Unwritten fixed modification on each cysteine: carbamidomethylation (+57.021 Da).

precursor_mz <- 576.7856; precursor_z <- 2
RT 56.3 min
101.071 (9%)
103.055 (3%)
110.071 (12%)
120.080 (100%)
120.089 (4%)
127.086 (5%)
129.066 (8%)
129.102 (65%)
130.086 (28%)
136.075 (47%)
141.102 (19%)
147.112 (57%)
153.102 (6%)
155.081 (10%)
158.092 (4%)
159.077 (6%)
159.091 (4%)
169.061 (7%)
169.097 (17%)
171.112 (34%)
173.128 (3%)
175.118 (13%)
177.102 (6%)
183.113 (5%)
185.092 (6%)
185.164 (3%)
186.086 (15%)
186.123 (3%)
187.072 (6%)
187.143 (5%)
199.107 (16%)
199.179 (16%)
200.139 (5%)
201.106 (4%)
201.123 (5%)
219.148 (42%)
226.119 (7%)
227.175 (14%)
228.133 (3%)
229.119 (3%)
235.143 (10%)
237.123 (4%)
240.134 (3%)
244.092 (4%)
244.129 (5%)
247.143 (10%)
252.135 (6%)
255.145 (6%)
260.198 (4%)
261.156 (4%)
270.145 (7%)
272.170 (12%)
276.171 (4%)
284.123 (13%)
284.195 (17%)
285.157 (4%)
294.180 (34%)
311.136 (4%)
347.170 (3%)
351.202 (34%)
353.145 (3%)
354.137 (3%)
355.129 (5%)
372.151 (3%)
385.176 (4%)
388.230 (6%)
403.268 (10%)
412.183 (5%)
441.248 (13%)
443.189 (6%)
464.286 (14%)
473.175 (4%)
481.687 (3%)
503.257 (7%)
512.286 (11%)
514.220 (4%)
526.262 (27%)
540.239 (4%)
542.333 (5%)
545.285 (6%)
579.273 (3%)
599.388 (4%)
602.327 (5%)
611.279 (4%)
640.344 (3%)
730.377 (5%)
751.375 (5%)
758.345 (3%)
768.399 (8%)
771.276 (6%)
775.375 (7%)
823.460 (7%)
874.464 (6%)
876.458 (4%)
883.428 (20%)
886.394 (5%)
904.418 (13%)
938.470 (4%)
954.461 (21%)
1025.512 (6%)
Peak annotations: 101.071 = imm. Q | 120.080 = imm. F | 129.102 = y1-H2O+ | 130.086 = y1-NH3+ | 147.112 = y1+ | 171.112 = a2+ | 199.107 = b2+ | 252.135 = b3-H2O+ | 270.145 = b3+ | 276.171 = y2-H2O+ | 284.123 = PAD internal | 294.180 = y2+ | 347.170 = QAF internal | 372.151 = DQQ internal | 412.183 = PADQ internal | 441.248 = y3+ | 443.189 = ADQQ internal | 512.286 = y4+ | 526.262 = y9++ | 540.239 = PADQQ internal | 611.279 = PADQQA internal | 640.344 = y5+ | 751.375 = y6-NH3+ | 768.399 = y6+ | 883.428 = y7+ | 954.461 = y8+
Proposed sequence: TPADQQAFFK (confident, 99%)
Elemental formula: C53H77N13O16 | Theoretical neutral mass: 1151.5611 Da | Error: -3.9 ppm | Bond coverage: 9 of 9 | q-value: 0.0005

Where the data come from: Digestion: trypsin. Instrument: Q Exactive, HCD.